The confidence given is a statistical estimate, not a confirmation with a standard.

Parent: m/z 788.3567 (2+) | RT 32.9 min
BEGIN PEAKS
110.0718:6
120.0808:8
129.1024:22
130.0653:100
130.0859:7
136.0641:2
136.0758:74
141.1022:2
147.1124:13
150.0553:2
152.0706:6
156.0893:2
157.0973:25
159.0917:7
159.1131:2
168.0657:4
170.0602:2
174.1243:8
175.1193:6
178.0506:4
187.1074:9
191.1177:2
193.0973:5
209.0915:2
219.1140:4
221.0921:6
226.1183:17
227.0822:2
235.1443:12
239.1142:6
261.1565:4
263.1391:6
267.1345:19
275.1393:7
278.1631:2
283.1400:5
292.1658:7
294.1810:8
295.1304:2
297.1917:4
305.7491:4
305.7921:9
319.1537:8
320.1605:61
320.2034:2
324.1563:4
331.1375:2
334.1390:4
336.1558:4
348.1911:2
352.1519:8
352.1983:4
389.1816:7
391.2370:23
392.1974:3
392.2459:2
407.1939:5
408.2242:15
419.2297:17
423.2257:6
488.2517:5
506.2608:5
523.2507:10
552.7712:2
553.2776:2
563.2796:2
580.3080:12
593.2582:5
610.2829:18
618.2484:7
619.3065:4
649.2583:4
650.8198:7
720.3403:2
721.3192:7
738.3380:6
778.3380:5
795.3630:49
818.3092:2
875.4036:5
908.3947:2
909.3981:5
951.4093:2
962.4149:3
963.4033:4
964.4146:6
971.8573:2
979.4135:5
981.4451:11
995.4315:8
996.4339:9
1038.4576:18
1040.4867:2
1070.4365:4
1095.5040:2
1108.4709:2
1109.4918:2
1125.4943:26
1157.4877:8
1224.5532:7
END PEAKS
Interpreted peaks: 136.0758 is Imm-Y, 320.1605 is b3, 795.3630 is y7, 157.0973 is b2, 391.2370 is a4, 129.1024 is a2, 610.2829 is y5, 419.2297 is b4, 408.2242 is y3, 147.1124 is y1, 235.1443 is internal YV-CO, 523.2507 is y4, 187.1074 is internal VS, 1157.4877 is y10, 294.1810 is y2, 120.0808 is Imm-F, 159.0917 is Imm-W, 130.0859 is y1-NH3, 292.1658 is a3, 721.3192 is y6-NH3, 389.1816 is y7-H2O++, 221.0921 is internal GY, 738.3380 is y6, 263.1391 is internal YV, 193.0973 is internal GY-CO, 407.1939 is internal GYVS, 778.3380 is y7-NH3, 488.2517 is b5-H2O, 506.2608 is b5, 593.2582 is y5-NH3, 159.1131 is internal VS-CO, 563.2796 is b6
First choice: VGYVSGW(+31.99)GQSDNFK
Conf.: possible, 40%
Alternatives: none

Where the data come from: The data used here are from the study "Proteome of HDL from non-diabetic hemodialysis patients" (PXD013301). Derived from Homo sapiens. The study characterises the protein composition of HDL particles isolated from plasma of non-diabetic hemodialysis patients and compares it with HDL from healthy potential kidney donors. Label-free quantification identifies HDL proteins that are more or less abundant in hemodialysis patients. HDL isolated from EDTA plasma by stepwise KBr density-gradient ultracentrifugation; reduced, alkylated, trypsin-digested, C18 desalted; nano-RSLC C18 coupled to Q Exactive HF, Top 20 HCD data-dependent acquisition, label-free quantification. Sample details: material: HDL from plasma; clinical group: hemodialysis, non-diabetic. The sample was digested using trypsin.